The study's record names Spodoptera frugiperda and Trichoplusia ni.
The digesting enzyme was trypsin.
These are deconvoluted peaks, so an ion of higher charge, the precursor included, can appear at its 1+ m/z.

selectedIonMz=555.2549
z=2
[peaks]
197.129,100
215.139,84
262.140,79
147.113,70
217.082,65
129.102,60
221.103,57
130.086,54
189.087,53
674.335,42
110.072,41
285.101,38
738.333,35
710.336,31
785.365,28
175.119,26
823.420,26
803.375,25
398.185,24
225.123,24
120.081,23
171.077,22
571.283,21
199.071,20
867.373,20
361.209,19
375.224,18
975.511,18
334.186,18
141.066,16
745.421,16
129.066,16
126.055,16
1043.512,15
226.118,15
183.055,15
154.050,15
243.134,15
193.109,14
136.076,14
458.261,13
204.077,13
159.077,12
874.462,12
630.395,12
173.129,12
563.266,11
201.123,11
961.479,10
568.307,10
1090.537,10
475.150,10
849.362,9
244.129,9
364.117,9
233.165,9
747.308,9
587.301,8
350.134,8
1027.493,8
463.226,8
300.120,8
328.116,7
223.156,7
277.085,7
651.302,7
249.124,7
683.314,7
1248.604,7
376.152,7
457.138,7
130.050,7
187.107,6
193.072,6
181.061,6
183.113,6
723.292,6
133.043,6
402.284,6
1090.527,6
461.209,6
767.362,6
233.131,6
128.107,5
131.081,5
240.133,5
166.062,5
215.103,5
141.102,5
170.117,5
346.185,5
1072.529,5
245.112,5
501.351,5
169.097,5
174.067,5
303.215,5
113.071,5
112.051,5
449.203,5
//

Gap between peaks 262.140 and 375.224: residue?
For a gap of 113.084, the match is leucine or isoleucine (L/I), with residue mass 113.084.

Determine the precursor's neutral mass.
1108.495 Da, i.e. (m/z − 1.00728) × 2.

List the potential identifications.
ELESEM[Oxidation]IDK
Reliability: 0.99
Not ruled out: none found

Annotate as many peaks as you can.
129.102 y1-H2O; 130.086 y1-NH3; 147.113 y1; 215.139 a2; 225.123 b2-H2O; 243.134 b2; 244.129 y2-H2O; 245.112 y2-NH3; 262.140 y2; 364.117 SEM[Oxidation] internal; 375.224 y3; 376.152 M[Oxidation]ID internal; 458.261 y4-CH4SO; 587.301 y5-CH4SO; 651.302 y5; 674.335 y6-CH4SO; 738.333 y6; 803.375 y7-CH4SO; 849.362 y7-H2O; 867.373 y7

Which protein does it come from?
Dedicator of cytokinesis protein 1 isoform X1 (LOC118270288, A0A9R0DUZ3, Spodoptera frugiperda), residues 1191 to 1199; number of other genes with the same peptide: 2.

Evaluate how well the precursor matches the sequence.
m/z (calc) = 555.2552; error = -0.5 ppm.

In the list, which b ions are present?
b2.